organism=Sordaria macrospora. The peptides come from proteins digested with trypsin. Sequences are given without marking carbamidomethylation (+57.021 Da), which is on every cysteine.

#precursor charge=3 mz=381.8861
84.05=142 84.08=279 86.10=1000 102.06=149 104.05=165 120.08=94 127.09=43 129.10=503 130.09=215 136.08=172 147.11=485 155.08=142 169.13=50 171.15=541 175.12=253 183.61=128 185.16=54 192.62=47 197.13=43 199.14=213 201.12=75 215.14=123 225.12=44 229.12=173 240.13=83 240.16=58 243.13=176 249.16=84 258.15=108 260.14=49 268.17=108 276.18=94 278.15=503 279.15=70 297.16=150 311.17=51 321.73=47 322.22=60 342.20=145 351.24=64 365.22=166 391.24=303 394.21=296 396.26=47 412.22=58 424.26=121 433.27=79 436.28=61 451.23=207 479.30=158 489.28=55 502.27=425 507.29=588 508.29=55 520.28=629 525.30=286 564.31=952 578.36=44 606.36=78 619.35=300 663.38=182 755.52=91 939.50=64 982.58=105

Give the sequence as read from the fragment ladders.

Taking the precursor at m/z 381.8861 with its charge of 3+, we get a neutral mass of 1142.636 Da.

y ladder from the C-terminus, baseline water + proton = 19.018:
y1 147.11: +128.09 = K
y2 278.15: +131.04 = M
y3 391.24: +113.09 = L/I
y4 520.28: +129.04 = E
y5 619.35: +99.07 = V
Final y -> MH+: 524.29 = a stretch that the mass alone does not identify

Reading the b ions from the N-terminus, with a proton (1.007) as the start:
b2 258.15: +257.14 = a gap consistent with E + K, or R + T
b4 412.22: +154.07 = a gap consistent with G + P
b5 525.30: +113.08 = L/I

Partial sequence: <257.14><154.07>LVELMK. Leu and Ile weigh the same, so both are written L.

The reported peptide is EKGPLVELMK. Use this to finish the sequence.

The gap of 257.14 is EK, calculated 257.138.
The gap of 154.07 is GP, calculated 154.074.
Calculated mass 1142.637 Da; observed 1142.636 Da.

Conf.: near certain
Fragment ions:
147.11: y1
278.15: y2
391.24: y3
520.28: y4
619.35: y5
258.15: b2
412.22: b4
525.30: b5
129.10: y1-H2O
130.09: y1-NH3
260.14: y2-H2O
502.27: y4-H2O
297.16: b3-H2O
394.21: b4-H2O
507.29: b5-H2O
606.36: b6-H2O
102.06: a1
127.09: int GP-CO
155.08: int GP
201.12: int VE-CO
215.14: int EL-CO
225.12: int EL-H2O
229.12: int VE
243.13: int EL
268.17: int GPL
342.20: int LVE
396.26: int KGPL
84.05: imm. E-H2O
84.08: imm. K-NH3
86.10: imm. L/I
104.05: imm. M